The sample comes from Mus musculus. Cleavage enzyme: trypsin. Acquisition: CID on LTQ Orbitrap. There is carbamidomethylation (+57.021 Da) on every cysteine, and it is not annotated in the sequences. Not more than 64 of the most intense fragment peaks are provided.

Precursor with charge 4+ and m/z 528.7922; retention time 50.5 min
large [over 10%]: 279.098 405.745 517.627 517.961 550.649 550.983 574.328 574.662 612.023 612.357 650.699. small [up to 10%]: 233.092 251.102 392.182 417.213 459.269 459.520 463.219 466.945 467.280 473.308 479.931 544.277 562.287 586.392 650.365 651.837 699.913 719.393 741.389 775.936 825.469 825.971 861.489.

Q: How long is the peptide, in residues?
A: It contains 19 residues.

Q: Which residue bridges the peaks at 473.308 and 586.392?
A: The gap equals 113.084 and corresponds to leucine or isoleucine (L/I), which has a residue mass of 113.084.

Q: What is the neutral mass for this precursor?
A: With 1.00728 as the proton mass, (m/z − 1.00728) × 4 = 2111.140 Da.

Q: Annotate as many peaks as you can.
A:
473.308,y5
586.392,y6
405.745,y8++
719.393,y13++
479.931,y13+++
775.936,y14++
517.627,y14+++
825.469,y15++
550.649,y15+++
574.328,y16+++
612.023,y17+++
459.269,y17++++
650.365,y18+++
279.098,b2
392.182,b3
463.219,b4
562.287,b5
651.837,b11++
544.277,b5-H2O
251.102,a2
459.520,y17++++ isotope
517.961,y14+++ isotope
550.983,y15+++ isotope
574.662,y16+++ isotope
612.357,y17+++ isotope
650.699,y18+++ isotope
825.971,y15++ isotope

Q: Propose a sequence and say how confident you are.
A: YDIAVIQEVRDSHLVAVGK (confident)